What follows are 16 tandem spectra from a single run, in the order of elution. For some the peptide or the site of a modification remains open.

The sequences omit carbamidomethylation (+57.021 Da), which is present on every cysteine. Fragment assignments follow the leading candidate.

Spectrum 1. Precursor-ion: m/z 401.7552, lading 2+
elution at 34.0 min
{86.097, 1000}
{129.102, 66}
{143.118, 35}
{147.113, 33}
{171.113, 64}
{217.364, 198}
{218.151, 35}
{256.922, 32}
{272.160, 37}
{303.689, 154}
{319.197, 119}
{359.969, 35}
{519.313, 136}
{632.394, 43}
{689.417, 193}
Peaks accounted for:
m/z 147.113: y1 +K
m/z 218.151: y2 +A
m/z 319.197: y3 +T
m/z 519.313: y5 +TV
m/z 632.394: y6 +L
m/z 689.417: y7 +G
m/z 171.113: b2 +LG
m/z 129.102: y1-H2O
m/z 143.118: a2
m/z 272.160: internal-GLT
m/z 86.097: Imm-L/I
Sequence: LGLTVTAK 99%
Stretches of unproven order: T4-V5

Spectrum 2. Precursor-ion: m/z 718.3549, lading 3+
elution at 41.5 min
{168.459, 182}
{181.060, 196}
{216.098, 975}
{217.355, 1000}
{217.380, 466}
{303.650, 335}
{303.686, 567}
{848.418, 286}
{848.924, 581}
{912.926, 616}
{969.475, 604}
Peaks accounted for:
m/z 848.418: y14^2
m/z 912.926: y15^2 +E
m/z 969.475: y16^2 +I
m/z 216.098: b2 +SQ
m/z 848.924: y14^2 M+1
Sequence: SQIETATSDFDREKLQER 60%

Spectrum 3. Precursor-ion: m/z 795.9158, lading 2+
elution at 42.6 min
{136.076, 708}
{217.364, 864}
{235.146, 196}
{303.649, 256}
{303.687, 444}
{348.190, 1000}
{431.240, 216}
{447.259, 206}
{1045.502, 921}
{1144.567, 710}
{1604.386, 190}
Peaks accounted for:
m/z 431.240: y3 +HFK
m/z 1045.502: y9
m/z 1144.567: y10 +V
m/z 348.190: b3 +AIY
m/z 447.259: b4 +V
m/z 136.076: Imm-Y
Sequence: AIYVVGQEQTAHFK 90%
Stretches of unproven order: A1-Y3, G6-A11, H12-K14

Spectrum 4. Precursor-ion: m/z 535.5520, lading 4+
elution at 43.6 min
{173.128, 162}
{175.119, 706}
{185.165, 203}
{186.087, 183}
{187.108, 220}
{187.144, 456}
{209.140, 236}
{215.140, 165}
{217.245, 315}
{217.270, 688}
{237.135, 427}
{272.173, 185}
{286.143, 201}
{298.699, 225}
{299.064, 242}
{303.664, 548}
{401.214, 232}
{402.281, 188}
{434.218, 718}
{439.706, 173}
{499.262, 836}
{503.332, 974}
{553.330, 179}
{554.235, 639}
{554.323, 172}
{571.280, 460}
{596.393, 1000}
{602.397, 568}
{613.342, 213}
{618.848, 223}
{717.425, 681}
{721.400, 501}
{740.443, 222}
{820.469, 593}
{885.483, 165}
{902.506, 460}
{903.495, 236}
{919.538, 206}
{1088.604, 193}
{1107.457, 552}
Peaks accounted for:
m/z 596.393: y5
m/z 298.699: y5^2
m/z 740.443: y7 +GS
m/z 237.135: b2 +HV
m/z 554.323: b10^2
m/z 618.848: b11^2 +E
m/z 209.140: a2
Sequence: HVILSHHGLLEYGSPVRPK 90%
Stretches of unproven order: H1-V2, I3-L10, G13-S14, P15-K19

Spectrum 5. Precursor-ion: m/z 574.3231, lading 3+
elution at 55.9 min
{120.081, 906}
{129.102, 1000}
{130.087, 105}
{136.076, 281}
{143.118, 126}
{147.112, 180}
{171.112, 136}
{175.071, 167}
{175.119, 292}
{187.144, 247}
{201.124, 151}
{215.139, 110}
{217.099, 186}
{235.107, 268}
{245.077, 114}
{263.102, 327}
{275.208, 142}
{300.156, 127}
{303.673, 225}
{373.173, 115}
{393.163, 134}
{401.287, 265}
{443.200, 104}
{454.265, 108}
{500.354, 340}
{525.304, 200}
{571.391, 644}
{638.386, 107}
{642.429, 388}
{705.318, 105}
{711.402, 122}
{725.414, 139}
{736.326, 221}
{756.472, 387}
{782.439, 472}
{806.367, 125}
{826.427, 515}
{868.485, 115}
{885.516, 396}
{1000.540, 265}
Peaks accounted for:
m/z 147.112: y1 +K
m/z 275.208: y2 +K
m/z 525.304: y4 +SY
m/z 638.386: y5 +I
m/z 725.414: y6 +S
m/z 782.439: y7 +G
m/z 373.173: b4
m/z 711.402: b7 +KPI
m/z 826.427: b8 +D
m/z 129.102: y1-H2O
m/z 130.087: y1-NH3
m/z 175.071: a2
m/z 454.265: internal-KPID
m/z 136.076: Imm-Y
Sequence: DSGLKPIDIGSISYKK 99%
Stretches of unproven order: D1-L4, K5-I7, S13-Y14
Apparently also in the isolation window: FDENAAVIIR, 2+, precursor 574.31. Ions: y1 175.119, b2 263.102, y3 401.287, y4 500.354, y5 571.391, y6 642.429, y7 756.472, y8 885.516, y9 1000.540

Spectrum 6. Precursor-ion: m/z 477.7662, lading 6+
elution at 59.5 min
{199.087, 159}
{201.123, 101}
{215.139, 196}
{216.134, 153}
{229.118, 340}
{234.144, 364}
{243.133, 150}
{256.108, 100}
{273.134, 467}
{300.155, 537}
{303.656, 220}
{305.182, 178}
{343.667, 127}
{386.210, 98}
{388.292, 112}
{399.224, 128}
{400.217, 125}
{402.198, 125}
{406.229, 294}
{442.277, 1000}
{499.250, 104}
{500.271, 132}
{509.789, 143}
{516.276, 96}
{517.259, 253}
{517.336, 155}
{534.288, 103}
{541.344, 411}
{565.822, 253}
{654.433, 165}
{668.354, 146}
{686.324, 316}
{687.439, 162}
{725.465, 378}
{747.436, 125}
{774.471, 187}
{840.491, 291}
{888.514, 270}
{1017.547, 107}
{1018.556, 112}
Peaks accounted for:
m/z 234.144: y2 +SK
m/z 305.182: y3 +A
m/z 406.229: y4 +T
m/z 534.288: y5 +Q
m/z 402.198: b4
m/z 686.324: b6 +FH
m/z 343.667: b6^2
m/z 668.354: b19^3
m/z 216.134: y2-H2O
m/z 516.276: y5-H2O
m/z 517.259: y5-NH3
m/z 300.155: internal-VAE
m/z 400.217: internal-VQTA
Sequence: ASKDFHIVAETGIHARPATLLVQTASK 90%
Stretches of unproven order: A1-D4, F5-H6, I7-T19, L20-V22, S26-K27

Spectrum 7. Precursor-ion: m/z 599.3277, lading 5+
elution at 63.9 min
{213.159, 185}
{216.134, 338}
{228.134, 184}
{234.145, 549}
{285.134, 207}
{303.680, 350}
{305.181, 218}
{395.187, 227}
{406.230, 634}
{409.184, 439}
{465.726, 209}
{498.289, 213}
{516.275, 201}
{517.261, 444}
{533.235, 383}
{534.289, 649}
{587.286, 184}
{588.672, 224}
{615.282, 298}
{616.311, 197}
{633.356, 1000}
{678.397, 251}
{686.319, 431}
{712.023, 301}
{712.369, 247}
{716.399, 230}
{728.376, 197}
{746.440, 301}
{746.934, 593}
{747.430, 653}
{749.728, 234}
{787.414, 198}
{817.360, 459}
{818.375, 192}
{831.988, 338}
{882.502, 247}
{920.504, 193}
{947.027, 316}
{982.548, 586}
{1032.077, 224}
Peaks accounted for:
m/z 234.145: y2 +SK
m/z 305.181: y3 +A
m/z 406.230: y4 +T
m/z 534.289: y5 +Q
m/z 633.356: y6 +V
m/z 746.440: y7 +L
m/z 678.397: y13^2
m/z 746.934: y14^2 +H
m/z 498.289: y14^3
m/z 831.988: y16^2 +GI
m/z 882.502: y17^2 +T
m/z 588.672: y17^3
m/z 947.027: y18^2 +E
m/z 982.548: y19^2 +A
m/z 1032.077: y20^2 +V
m/z 533.235: b5
m/z 817.360: b7 +FH
m/z 409.184: b7^2
m/z 465.726: b8^2 +I
m/z 712.023: b20^3
m/z 749.728: b21^3 +L
m/z 787.414: b22^3 +L
m/z 920.504: b26^3
m/z 216.134: y2-H2O
m/z 516.275: y5-H2O
m/z 517.261: y5-NH3
m/z 213.159: internal-IV
m/z 228.134: internal-VQ
m/z 285.134: internal-FH
m/z 747.430: y14^2 M+1
Sequence: MASKDFHIVAETGIHARPATLLVQTASK 99%
Stretches of unproven order: M1-D5, F6-H7, G13-I14, A16-T20, S27-K28

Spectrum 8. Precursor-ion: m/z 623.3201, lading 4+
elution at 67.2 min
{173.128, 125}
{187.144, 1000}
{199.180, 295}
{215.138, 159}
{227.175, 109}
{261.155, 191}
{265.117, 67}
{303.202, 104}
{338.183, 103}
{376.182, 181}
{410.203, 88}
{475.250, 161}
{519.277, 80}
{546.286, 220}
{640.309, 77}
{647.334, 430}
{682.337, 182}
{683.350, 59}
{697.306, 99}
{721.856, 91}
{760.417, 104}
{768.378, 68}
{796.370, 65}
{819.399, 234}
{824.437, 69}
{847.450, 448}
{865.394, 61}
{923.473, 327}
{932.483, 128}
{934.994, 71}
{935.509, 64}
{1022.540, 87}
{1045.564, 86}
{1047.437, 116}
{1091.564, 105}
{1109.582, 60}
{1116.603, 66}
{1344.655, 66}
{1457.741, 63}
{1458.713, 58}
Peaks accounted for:
m/z 303.202: y3 +GVK
m/z 519.277: y5 +TD
m/z 682.337: y6 +Y
m/z 819.399: y7 +H
m/z 410.203: y7^2
m/z 932.483: y8 +I
m/z 1045.564: y9 +L
m/z 1116.603: y10 +A
m/z 934.994: y17^2
m/z 215.138: b2 +TI
m/z 187.144: a2
Sequence: TIEYDPNRSANIALIHYTDGVK 90%
Stretches of unproven order: T1-I2, E3-D5, P6-I12, T18-D19, G20-K22

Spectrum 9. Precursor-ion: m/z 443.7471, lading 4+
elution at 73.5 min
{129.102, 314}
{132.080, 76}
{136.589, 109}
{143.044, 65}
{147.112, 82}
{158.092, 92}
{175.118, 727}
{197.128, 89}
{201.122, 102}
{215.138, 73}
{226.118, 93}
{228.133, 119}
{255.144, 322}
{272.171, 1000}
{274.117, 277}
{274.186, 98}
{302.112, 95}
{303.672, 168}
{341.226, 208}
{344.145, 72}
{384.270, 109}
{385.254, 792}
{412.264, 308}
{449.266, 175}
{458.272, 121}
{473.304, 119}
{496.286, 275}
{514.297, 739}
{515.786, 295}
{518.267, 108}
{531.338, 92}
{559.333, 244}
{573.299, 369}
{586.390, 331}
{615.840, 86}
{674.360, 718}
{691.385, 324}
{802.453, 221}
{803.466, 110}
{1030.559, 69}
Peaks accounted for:
m/z 175.118: y1 +R
m/z 272.171: y2 +P
m/z 136.589: y2^2
m/z 385.254: y3 +L
m/z 514.297: y4 +E
m/z 341.226: b3 +RLA
m/z 412.264: b4 +A
m/z 559.333: b5 +F
m/z 674.360: b6 +D
m/z 802.453: b7 +K
m/z 458.272: b8^2 +I
m/z 1030.559: b9 +D
m/z 515.786: b9^2
m/z 573.299: b10^2 +D
m/z 158.092: y1-NH3
m/z 255.144: y2-NH3
m/z 496.286: y4-H2O
m/z 449.266: b8-H2O^2
m/z 384.270: a4
m/z 531.338: a5
m/z 344.145: internal-IDD
Sequence: RLAAFDKIDDLELPR 99%
Stretches of unproven order: R1-A3

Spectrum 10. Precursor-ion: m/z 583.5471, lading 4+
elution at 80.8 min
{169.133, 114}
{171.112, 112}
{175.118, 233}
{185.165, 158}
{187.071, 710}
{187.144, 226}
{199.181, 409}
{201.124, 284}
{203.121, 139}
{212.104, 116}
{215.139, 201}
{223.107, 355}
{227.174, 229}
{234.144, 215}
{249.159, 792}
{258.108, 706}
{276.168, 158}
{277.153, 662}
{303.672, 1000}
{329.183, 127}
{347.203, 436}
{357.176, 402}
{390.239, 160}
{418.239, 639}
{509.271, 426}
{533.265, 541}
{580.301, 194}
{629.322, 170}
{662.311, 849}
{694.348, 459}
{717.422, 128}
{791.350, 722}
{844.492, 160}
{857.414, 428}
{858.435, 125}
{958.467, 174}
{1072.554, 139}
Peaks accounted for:
m/z 175.118: y1 +R
m/z 276.168: y2 +T
m/z 347.203: y3 +A
m/z 418.239: y4 +A
m/z 533.265: y5 +D
m/z 662.311: y6 +E
m/z 791.350: y7 +E
m/z 187.071: b2 +GE
m/z 258.108: b3 +A
m/z 357.176: b4 +V
m/z 329.183: a4
m/z 171.112: internal-AV
m/z 187.144: internal-IT-CO
m/z 201.124: internal-VT
m/z 215.139: internal-IT
Sequence: GEAVITEVKGQVTDIEEDAATR 90%
Stretches of unproven order: G1-E2, I5-I15
Apparently also in the isolation window: IYILAAGTSYNAGFASK, 3+, precursor 582.97. Ions: y2 234.144, b2 277.153, b3 390.239, y5 509.271, y7 694.348, y8 857.414

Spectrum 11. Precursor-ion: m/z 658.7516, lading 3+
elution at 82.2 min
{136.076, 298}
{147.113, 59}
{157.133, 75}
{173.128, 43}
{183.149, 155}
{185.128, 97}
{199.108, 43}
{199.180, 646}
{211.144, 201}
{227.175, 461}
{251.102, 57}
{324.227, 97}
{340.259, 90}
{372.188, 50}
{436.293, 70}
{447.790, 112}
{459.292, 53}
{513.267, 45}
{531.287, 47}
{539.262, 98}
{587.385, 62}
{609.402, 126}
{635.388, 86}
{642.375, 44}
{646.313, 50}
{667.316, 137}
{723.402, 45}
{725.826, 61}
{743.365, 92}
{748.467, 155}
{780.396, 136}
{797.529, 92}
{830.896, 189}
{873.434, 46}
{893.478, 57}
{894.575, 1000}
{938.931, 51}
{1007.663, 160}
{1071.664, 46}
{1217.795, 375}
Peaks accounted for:
m/z 147.113: y1 +K
m/z 459.292: y5
m/z 587.385: y6 +K
m/z 797.529: y8 +PI
m/z 894.575: y9 +P
m/z 447.790: y9^2
m/z 1007.663: y10 +L
m/z 1217.795: y12 +PI
m/z 609.402: y12^2
m/z 227.175: b2 +LI
m/z 340.259: b3 +L
m/z 199.180: a2
m/z 157.133: internal-LA-CO
m/z 183.149: internal-PI-CO
m/z 185.128: internal-LA
m/z 199.108: internal-TP
m/z 211.144: internal-PI
m/z 324.227: internal-PIL
m/z 436.293: internal-PPIK
Sequence: LILATGSTPILPPIKGAAIK 90%
Stretches of unproven order: A4-T8, P9-I10, P13-I14, G16-I19

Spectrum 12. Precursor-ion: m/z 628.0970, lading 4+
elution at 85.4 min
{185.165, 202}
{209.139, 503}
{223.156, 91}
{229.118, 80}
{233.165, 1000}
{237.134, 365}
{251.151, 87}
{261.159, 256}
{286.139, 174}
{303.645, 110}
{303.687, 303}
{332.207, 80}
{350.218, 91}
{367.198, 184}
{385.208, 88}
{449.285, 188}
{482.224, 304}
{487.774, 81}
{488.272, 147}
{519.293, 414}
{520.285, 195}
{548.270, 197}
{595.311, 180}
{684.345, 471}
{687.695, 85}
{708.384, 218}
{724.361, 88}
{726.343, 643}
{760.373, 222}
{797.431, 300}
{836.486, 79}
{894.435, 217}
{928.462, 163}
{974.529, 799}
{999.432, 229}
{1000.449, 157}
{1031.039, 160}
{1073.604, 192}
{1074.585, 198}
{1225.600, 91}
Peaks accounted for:
m/z 595.311: y5
m/z 708.384: y6 +L
m/z 836.486: y7 +K
m/z 1031.039: y18^2
m/z 687.695: y18^3
m/z 237.134: b2 +HV
m/z 350.218: b3 +L
m/z 449.285: b4 +V
m/z 724.361: b13^2
m/z 332.207: b3-H2O
m/z 209.139: a2
Sequence: HVLVPGLTDRDEDLIKLGEYVK 90%
Stretches of unproven order: H1-V2, P5-D13, G18-K22

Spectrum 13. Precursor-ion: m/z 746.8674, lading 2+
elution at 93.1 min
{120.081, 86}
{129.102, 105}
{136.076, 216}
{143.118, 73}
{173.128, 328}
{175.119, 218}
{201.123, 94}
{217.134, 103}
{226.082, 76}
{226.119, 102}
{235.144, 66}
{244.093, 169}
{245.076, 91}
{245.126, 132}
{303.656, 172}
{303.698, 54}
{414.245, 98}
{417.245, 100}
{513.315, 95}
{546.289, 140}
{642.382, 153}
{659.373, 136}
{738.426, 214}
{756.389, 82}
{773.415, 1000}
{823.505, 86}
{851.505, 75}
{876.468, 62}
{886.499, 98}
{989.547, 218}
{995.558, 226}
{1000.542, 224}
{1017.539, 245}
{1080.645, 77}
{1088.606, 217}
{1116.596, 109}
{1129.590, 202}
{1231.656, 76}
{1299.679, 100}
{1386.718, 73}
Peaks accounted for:
m/z 642.382: b6
m/z 773.415: b7 +M
m/z 1017.539: b9 +PF
m/z 1116.596: b10 +V
m/z 245.076: y2-H2O
m/z 756.389: b7-NH3
m/z 989.547: a9
m/z 1088.606: a10
m/z 120.081: Imm-F
Sequence: ARVMALMPFVNED 90%
Stretches of unproven order: A1-L6, P8-F9, N11-D13

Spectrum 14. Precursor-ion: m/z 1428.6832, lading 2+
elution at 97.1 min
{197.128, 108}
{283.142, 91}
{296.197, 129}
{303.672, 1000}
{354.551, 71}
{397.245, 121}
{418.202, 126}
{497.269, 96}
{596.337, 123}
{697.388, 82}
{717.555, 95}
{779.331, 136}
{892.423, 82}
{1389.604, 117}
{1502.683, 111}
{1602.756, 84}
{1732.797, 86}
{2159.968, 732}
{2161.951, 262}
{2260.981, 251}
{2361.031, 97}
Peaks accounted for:
m/z 418.202: y4
m/z 779.331: y7 +TME
m/z 892.423: y8 +L
m/z 1389.604: y12
m/z 1502.683: y13 +L
m/z 1732.797: y15 +MV
m/z 2159.968: y19
m/z 497.269: b5
m/z 596.337: b6 +V
m/z 697.388: b7 +T
m/z 283.142: b3-H2O
m/z 197.128: internal-PV
m/z 296.197: internal-PVV
m/z 397.245: internal-PVVT
Sequence: DGKPVVTPSQDMVLGNYYLTMEGADR 90%
Stretches of unproven order: D1-V5, P8-D11, M12-V13, G15-Y18, T20-E22, G23-R26

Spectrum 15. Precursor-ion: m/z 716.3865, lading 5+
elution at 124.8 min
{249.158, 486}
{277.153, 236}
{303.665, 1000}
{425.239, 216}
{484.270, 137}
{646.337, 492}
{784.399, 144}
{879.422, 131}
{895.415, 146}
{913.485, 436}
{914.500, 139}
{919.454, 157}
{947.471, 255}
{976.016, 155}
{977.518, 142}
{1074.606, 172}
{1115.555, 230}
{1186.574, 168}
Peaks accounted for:
m/z 646.337: y6
m/z 913.485: y9 +PAV
m/z 1115.555: y11 +SD
m/z 1186.574: y12 +A
m/z 919.454: y18^2
m/z 976.016: y19^2 +L
m/z 484.270: b5
Sequence: EIAGLMLSGLISDTLLLKSPTTHASDPAVAEDLAK 60%

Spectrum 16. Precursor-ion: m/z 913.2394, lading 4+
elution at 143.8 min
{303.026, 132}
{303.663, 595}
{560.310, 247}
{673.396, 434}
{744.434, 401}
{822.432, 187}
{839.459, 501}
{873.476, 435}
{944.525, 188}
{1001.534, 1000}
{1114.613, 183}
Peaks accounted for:
m/z 560.310: y5
m/z 673.396: y6 +I
m/z 744.434: y7 +A
m/z 873.476: y8 +E
m/z 1001.534: y10 +GA
m/z 1114.613: y11 +L
m/z 839.459: b8
m/z 822.432: b8-NH3
Sequence: QVVDAVNIPVIGAGGVADGRGAAAVFMLGAEAIQVGTR 60%

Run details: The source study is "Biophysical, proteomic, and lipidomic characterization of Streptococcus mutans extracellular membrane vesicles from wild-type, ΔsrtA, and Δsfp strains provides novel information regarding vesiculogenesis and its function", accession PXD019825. The sample is from Streptococcus mutans serotype C. Experimental condition: material: cytoplasmic membrane; medium: Terleckyj defined medium; genotype: wild type. The proteins were cleaved with trypsin. Acquisition instrument: Q Exactive HF.